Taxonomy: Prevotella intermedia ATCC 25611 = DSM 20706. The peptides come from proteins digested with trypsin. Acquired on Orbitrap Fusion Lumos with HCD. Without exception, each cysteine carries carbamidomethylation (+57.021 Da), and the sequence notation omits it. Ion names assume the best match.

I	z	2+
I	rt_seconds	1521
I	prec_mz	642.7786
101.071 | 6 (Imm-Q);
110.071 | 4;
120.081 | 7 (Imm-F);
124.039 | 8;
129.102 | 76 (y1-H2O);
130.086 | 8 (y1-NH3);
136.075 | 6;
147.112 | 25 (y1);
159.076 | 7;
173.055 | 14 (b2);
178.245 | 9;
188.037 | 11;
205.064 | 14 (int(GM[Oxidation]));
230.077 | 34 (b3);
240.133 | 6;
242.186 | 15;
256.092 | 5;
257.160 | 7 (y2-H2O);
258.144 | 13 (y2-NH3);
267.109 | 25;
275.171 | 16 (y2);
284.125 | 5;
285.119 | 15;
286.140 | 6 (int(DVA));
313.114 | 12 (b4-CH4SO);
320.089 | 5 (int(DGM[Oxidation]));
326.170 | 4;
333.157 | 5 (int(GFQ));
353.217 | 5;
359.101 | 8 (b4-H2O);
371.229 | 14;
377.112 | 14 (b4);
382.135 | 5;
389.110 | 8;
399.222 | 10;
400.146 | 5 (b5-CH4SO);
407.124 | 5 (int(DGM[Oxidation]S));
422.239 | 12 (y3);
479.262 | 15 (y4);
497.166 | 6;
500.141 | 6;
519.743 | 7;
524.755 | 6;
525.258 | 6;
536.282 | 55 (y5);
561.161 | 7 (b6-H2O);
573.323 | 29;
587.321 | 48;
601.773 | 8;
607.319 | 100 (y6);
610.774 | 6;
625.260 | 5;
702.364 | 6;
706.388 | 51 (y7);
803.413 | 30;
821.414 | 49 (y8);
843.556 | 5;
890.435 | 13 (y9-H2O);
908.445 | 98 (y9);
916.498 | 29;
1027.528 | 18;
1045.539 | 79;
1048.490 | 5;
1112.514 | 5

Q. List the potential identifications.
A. GDGM[Oxidation]SDVAGGFQK
Match probability: 99%
Not ruled out: none

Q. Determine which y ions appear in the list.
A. y1, y2, y3, y4, y5, y6, y7, y8 and y9.